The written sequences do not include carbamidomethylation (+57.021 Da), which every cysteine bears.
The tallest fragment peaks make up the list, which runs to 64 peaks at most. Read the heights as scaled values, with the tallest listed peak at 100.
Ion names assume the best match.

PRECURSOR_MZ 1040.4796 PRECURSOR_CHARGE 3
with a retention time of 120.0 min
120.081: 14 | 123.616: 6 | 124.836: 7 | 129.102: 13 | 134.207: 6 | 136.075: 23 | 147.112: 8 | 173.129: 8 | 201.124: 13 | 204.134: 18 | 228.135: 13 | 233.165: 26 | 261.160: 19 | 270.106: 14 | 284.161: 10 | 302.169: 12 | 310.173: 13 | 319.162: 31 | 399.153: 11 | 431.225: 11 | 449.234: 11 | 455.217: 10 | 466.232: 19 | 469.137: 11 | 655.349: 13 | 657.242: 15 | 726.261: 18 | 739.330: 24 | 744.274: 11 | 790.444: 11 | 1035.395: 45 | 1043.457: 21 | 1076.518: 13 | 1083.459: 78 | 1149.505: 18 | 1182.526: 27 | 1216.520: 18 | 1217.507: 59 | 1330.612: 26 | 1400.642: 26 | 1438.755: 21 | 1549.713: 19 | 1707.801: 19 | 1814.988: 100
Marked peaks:
* 120.081 = F immonium
* 129.102 = y1-H2O
* 136.075 = Y immonium
* 147.112 = y1
* 173.129 = a2
* 201.124 = b2
* 204.134 = y2
* 270.106 = internal PGD
* 284.161 = b3-H2O
* 302.169 = b3
* 319.162 = y3
* 399.153 = internal PGDE
* 431.225 = b4-H2O
* 449.234 = b4
* 466.232 = y4
* 739.330 = y7
* 790.444 = b7
* 1083.459 = y11
* 1182.526 = y12
* 1400.642 = y26-H2O(2+)
Likeliest peptide: TVTFVELPGDEEESYQIVGSAESDAFN[+0.9840]GK
Match confidence: 90%
Next best: none
Molecular formula: C136H203N31O53
Calculated mass: 3118.4143 Da
Share of listed intensity explained: 42%
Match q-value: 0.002
Protein: Transcription elongation factor GreA (greA, P64283)
Location: 92-120
Neutral mass: 3118.417 Da
Residues the ladder does not order: T1-V2, V5-L7, P8-I17, G19-E22, S23-A25

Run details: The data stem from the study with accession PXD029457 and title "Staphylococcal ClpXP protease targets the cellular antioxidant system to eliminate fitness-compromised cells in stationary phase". Origin (species): Staphylococcus aureus. The protein sample was treated with trypsin for digestion. The experiment used Orbitrap Fusion Lumos as its mass spectrometer.